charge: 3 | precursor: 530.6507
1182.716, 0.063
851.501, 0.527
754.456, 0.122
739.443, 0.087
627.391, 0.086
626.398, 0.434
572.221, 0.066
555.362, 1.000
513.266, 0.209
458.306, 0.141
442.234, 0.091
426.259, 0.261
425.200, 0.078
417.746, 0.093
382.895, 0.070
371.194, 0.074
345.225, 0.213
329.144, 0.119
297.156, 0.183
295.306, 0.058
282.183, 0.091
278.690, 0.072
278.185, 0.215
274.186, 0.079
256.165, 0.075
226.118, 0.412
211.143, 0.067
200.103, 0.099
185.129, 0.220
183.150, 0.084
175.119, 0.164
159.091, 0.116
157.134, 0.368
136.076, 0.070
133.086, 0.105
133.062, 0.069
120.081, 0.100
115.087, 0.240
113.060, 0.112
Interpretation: ALAQEILPQAPIAVR
Probability: 99%
PTMs: none
Molecular formula: C72H124N20O20
Theoretical neutral mass: 1588.9301 Da
Matched intensity: 79%
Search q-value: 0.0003
Taxon: Homo sapiens
Measured neutral mass: 1588.930 Da
Order not shown by the fragments: A1-L2, Q4-E5
Fragment ions:
157.134: a(2)
175.119: y(1)
183.150: internal-LP-CO
185.129: b(2)
200.103: internal-AQ
211.143: internal-LP
226.118: internal-PQ
256.165: b(3)
274.186: y(2)
278.185: y(5) 2+
282.183: internal-API
297.156: internal-PQA
329.144: internal-AQE
345.225: y(3)
371.194: internal-QEI
417.746: y(8)-NH3 2+
426.259: y(8) 2+
458.306: y(4)
513.266: b(5)
555.362: y(5)
626.398: y(6)
739.443: b(7)
754.456: y(7)
851.501: y(8)

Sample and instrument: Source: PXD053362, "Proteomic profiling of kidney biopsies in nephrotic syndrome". Sampled organism(s): Homo sapiens. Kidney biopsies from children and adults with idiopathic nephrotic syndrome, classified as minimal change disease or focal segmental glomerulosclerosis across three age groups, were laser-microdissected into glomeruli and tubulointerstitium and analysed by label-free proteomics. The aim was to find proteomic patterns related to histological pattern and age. Sample details: material: laser-microdissected kidney biopsy tissue (FFPE); clinical group: idiopathic nephrotic syndrome. Protein cleavage by trypsin. MS instrument: Orbitrap Exploris 480 | fragmentation: HCD.